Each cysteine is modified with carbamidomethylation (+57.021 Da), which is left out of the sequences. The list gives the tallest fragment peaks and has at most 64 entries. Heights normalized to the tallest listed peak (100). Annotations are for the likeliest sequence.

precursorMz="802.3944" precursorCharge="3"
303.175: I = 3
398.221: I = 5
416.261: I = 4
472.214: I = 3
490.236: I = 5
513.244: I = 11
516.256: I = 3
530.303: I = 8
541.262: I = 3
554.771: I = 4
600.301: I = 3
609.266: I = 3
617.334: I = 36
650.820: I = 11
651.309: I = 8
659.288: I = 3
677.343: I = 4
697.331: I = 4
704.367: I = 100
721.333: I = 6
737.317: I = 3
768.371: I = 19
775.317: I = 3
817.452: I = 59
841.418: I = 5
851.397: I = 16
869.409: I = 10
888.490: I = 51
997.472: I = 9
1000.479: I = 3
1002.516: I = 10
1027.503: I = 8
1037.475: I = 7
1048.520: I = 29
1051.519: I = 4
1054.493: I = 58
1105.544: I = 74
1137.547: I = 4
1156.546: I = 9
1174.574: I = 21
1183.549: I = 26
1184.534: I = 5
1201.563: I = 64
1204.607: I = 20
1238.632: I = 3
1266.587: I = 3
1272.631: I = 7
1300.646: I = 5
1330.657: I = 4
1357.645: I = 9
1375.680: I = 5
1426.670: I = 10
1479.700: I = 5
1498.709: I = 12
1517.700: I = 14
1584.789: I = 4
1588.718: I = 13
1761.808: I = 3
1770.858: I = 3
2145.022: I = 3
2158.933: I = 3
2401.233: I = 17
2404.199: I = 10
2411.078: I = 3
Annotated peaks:
m/z 704.37: y6
m/z 1105.54: y10
m/z 1201.56: b11
m/z 817.45: y7
m/z 1054.49: b10
m/z 888.49: y8
m/z 617.33: y5
m/z 1048.52: y9
m/z 1183.55: b11-H2O
m/z 1204.61: y11
m/z 768.37: b7
m/z 851.40: b16²⁺
m/z 1588.72: b15
m/z 650.82: b12²⁺
m/z 513.24: b4
m/z 869.41: b8
m/z 997.47: b9
m/z 1357.65: b13
m/z 530.30: y4
m/z 1037.48: b10-NH3
m/z 1184.53: b11-NH3
m/z 841.42: a8
m/z 490.24: b9-H2O²⁺
m/z 398.22: b3
m/z 697.33: b6
m/z 416.26: y3
m/z 516.26: y9-NH3²⁺
m/z 2145.02: y20
m/z 303.18: y2
Putative peptide: FLHDPSATQGFVGCALSSNIQR
ID confidence: 99%
Modifications: only the fixed ones | Calculated monoisotopic mass: 2404.1594 Da | Share of listed intensity explained: 76% | Bonds covered: 18 of 21 | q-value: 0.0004 | Order not fixed by the main ion series: F1-L2, P5-S6, Q21-R22

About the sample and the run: The material is from Mus musculus. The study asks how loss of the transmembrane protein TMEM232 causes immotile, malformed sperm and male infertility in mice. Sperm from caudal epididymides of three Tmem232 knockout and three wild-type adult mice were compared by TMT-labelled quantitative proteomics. Sample conditions: material: sperm from caudal epididymis; time: 8 weeks old; multiplexed genotypes: Tmem232 knockout and wild type. Digested with trypsin. MS/MS acquired on timsTOF Pro. Charge deconvolution was applied to those fragments whose charge was readable.